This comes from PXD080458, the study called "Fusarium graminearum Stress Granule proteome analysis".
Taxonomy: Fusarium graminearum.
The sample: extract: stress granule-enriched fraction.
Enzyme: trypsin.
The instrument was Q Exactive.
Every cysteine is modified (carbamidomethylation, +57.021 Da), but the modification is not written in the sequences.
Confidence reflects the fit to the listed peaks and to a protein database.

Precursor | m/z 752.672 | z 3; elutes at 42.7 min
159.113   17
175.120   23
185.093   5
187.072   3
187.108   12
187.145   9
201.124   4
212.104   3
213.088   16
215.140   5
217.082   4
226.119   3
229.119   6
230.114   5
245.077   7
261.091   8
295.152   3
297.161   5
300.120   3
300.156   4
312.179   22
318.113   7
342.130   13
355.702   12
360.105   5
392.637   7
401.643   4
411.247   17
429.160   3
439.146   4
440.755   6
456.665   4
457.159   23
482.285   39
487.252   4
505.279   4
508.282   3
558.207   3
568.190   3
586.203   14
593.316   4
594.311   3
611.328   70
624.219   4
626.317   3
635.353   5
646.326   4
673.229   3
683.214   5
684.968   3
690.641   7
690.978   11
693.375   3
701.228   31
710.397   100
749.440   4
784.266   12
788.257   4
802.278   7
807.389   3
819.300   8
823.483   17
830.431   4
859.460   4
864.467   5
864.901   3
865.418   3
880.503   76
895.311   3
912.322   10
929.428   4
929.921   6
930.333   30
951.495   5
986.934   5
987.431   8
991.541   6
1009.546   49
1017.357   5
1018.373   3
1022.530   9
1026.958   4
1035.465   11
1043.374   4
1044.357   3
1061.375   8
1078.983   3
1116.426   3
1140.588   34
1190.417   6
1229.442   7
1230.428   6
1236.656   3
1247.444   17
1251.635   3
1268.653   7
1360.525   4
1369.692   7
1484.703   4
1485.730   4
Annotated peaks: 175.120 y1, 312.179 y2, 411.247 y3, 482.285 y4, 611.328 y5, 710.397 y6, 355.702 y6^2, 823.483 y7, 880.503 y8, 440.755 y8^2, 1009.546 y9, 505.279 y9^2, 1140.588 y10, 1268.653 y11, 1369.692 y12, 807.389 y14^2, 864.901 y15^2, 929.428 y16^2, 986.934 y17^2, 1035.465 y18^2, 690.641 y18^3, 1078.983 y19^2, 187.108 b2, 295.152 y2-NH3, 593.316 y5-H2O, 297.161 y5-H2O^2, 693.375 y6-NH3, 991.541 y9-H2O, 626.317 y11-NH3^2, 159.113 a2, 185.093 internal SP, 187.072 internal EG, 201.124 internal VE-CO, 212.104 internal TQ-H2O, 213.088 internal PD, 217.082 internal DT, 229.119 internal VE, 230.114 internal TQ, 245.077 internal DE, 261.091 internal ME, 300.120 internal SPD, 300.156 internal EGI, 318.113 internal MEG, 342.130 internal PDE, 360.105 internal DED, 429.160 internal SPDE, 457.159 internal PDED, 586.203 internal PDEDE, 701.228 internal PDEDED, 690.978 y18^3 13C, 929.921 y16^2 13C, 987.431 y17^2 13C
Best candidate: VSPDEDEDTQMEGIVEAVHR
Assignment confidence: 0.99
Mods: none; Intensity explained: 74%; Cleavages seen: 18 of 19; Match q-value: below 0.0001; Stretches of unproven order: E7-D8